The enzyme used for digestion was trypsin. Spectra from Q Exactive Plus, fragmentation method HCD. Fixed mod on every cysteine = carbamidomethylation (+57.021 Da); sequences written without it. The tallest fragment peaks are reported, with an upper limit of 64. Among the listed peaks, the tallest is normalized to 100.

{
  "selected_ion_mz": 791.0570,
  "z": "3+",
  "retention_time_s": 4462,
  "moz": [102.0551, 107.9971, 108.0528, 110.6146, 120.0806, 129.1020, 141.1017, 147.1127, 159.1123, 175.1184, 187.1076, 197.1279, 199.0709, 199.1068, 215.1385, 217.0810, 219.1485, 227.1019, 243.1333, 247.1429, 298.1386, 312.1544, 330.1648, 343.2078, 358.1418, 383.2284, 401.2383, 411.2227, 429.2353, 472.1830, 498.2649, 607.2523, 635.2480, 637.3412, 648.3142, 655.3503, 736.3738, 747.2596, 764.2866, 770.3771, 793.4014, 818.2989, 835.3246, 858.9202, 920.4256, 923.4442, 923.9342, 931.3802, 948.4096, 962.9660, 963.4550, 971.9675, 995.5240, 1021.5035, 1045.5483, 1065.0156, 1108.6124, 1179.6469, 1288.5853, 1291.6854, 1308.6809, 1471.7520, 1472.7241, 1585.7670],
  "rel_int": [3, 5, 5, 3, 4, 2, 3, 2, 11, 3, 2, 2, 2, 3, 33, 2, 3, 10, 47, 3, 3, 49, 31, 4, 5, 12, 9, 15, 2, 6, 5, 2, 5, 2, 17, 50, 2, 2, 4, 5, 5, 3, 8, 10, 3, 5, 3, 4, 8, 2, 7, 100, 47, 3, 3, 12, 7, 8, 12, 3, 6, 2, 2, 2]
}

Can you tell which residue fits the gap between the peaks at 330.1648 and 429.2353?
The gap equals 99.0705 and corresponds to valine (V), which has a residue mass of 99.0684.

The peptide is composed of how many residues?
21 residues long.

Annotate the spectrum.
| m/z | ion |
|---|---|
| 102.0551 | imm E |
| 159.1123 | int. SV-CO |
| 175.1184 | y1 |
| 187.1076 | int. SV |
| 197.1279 | int. VP |
| 199.0709 | int. ES-H2O |
| 199.1068 | int. TP |
| 215.1385 | a2 |
| 217.0810 | int. ES |
| 227.1019 | int. PE |
| 243.1333 | b2 |
| 312.1544 | b3-H2O |
| 330.1648 | b3 |
| 343.2078 | y3 |
| 358.1418 | int. PEM |
| 401.2383 | a4 |
| 411.2227 | b4-H2O |
| 429.2353 | b4 |
| 472.1830 | int. PEMN |
| 498.2649 | y9^2 |
| 635.2480 | int. PEMNY |
| 637.3412 | y6-H2O |
| 655.3503 | y6 |
| 736.3738 | y13^2 |
| 764.2866 | int. PEMNYE |
| 770.3771 | y7 |
| 793.4014 | y14^2 |
| 923.4442 | y16^2 |
| 962.9660 | y17-H2O^2 |
| 963.4550 | y17-NH3^2 |
| 971.9675 | y17^2 |
| 995.5240 | y9 |
| 1021.5035 | y18^2 |
| 1065.0156 | y19^2 |
| 1108.6124 | y10 |
| 1179.6469 | y11 |
| 1308.6809 | y12 |
| 1471.7520 | y13 |

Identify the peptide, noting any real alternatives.
1. LESVPEMNYEALPKDPNTPAR (99%)

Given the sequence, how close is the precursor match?
Expected m/z 791.0581; deviation -1.4 ppm.

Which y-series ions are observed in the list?
y1, y3, y6, y7, y9, y10, y11, y12, y13, y14, y16, y17, y18 and y19.

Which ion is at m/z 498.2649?
m/z 498.2649 is identified as y9^2, representing the last 9 residues (PKDPNTPAR), charge 2+.

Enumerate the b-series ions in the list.
b2, b3 and b4.